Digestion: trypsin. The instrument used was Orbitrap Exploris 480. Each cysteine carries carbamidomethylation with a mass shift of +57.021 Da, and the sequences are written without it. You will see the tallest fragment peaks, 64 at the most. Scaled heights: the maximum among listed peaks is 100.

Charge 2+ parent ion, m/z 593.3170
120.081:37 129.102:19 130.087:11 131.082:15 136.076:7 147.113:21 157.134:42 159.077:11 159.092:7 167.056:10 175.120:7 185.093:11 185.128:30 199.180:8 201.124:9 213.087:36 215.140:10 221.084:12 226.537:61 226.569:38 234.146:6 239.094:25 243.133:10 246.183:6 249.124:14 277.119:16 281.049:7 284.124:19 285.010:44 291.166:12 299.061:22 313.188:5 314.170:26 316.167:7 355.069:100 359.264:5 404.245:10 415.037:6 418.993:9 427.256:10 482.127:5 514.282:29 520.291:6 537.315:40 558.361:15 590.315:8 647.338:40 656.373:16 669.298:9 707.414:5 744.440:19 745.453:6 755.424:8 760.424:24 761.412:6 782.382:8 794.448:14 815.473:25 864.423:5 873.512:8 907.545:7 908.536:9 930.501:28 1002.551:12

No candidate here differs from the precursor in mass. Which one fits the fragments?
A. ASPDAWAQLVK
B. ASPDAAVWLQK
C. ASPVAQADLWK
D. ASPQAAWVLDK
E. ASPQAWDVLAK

ASPDAWAQLVK, choice A. b and y ions matched in the spectrum: 9 for A, 6 for B, 4 for C, 4 for D and 4 for E.

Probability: 0.99
Identified fragments: y1 at 147.113, y2 at 246.183, y3 at 359.264, y5 at 558.361, y6 at 744.440, y7 at 815.473, y8 at 930.501, y9^2 at 514.282, b2 at 159.077, y1-H2O at 129.102, y1-NH3 at 130.087, a2 at 131.082, immonium W at 159.092
Probable co-eluting peptide: AIEILGGELGSK, 2+, precursor 593.84. Ions: b2 at 185.128, y2 at 234.146, y3 at 291.166, b3 at 314.170, b4 at 427.256, y6 at 590.315, y7 at 647.338, y8 at 760.424, y10 at 1002.551